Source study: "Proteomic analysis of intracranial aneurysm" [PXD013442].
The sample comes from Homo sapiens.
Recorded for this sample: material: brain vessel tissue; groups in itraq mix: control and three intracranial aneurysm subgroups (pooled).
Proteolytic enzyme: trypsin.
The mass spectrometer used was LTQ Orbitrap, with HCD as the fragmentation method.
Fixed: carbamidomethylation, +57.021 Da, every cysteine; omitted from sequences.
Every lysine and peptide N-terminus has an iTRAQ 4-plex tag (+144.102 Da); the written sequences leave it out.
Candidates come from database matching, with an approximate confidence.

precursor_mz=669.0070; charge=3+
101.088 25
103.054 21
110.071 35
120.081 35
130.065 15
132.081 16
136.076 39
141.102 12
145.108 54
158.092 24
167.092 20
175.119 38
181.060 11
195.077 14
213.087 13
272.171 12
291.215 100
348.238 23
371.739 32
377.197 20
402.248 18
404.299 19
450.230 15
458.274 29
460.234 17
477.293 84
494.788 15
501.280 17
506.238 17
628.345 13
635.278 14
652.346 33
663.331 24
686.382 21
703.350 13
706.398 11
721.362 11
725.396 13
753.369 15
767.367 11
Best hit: LQDE(-18.01)IQNMKEEMAR
Estimated confidence: 35%
Neutral mass: 2003.999 Da
Fragment matches: 145.108 [tag ion] | 158.092 [y1-NH3] | 175.119 [y1] | 377.197 [y3] | 501.280 [b3] | 506.238 [y4] | 635.278 [y5] | 663.331 [precursor-NH3+++] | 725.396 [b5]